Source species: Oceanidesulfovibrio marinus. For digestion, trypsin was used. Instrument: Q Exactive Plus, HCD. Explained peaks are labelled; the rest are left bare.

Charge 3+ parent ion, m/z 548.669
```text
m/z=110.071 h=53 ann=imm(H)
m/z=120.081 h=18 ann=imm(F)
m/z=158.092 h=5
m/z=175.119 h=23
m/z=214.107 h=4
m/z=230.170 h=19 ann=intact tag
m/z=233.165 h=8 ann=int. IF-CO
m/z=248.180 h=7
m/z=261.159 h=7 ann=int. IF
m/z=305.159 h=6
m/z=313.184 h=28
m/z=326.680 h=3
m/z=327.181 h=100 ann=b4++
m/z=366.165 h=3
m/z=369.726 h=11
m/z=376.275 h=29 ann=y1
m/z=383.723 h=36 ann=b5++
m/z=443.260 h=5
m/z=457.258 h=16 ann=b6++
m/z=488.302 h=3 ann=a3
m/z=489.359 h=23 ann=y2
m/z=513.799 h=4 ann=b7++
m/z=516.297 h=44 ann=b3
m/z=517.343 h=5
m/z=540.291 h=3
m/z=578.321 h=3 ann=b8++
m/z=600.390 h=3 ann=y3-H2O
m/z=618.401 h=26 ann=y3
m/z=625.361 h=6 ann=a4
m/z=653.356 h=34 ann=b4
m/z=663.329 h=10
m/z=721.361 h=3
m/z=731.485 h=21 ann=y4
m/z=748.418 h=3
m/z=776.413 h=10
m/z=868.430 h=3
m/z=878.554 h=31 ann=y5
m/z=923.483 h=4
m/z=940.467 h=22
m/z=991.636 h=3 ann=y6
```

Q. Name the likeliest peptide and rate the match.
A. [TMT6plex]-TGQHIFLELK[TMT6plex]
ID confidence: 99%

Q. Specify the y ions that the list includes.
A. y1, y2, y3, y4, y5 and y6.

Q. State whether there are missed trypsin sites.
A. Zero missed sites.